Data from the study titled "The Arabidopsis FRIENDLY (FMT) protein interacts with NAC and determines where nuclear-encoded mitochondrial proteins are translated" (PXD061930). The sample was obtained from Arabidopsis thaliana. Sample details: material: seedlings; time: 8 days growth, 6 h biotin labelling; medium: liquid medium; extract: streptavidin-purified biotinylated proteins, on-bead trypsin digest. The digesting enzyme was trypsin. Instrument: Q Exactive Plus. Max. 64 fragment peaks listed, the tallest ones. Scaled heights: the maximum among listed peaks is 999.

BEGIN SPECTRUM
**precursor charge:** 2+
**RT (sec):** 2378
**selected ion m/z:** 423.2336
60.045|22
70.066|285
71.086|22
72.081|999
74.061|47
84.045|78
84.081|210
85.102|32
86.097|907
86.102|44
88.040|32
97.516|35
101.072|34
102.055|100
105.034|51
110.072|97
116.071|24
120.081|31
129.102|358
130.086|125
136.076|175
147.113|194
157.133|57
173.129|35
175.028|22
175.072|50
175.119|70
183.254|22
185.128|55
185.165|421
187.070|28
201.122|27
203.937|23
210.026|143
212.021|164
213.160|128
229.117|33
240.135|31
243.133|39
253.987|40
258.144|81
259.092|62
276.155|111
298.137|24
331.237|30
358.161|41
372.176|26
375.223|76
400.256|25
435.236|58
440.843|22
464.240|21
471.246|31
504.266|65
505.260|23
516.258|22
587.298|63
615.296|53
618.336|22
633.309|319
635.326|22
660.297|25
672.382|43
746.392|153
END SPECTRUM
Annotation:
y1 +K 147.113
y2 +E 276.155
y3 +V 375.223
y4 +E 504.266
y5 +E 633.309
y6 +L 746.392
b2 +VL 213.160
b4 +EE 471.246
y1-H2O 129.102
y1-NH3 130.086
y2-H2O 258.144
y5-H2O 615.296
a2 185.165
int EV-CO 201.122
int EV 229.117
int LE 243.133
int EE 259.092
int EEV 358.161
int LEE 372.176
immonium V 72.081
immonium E-H2O 84.045
immonium K-NH3 84.081
immonium L/I 86.097
immonium E 102.055
Candidate: VLEEVEK (confidence 99%)
Modifications: none | Molecular formula: C37H64N8O14 | Theoretical neutral mass: 844.4542 Da | Matched intensity: 69% | Cleavages seen: 6 of 6 | Observed mass: 844.453 Da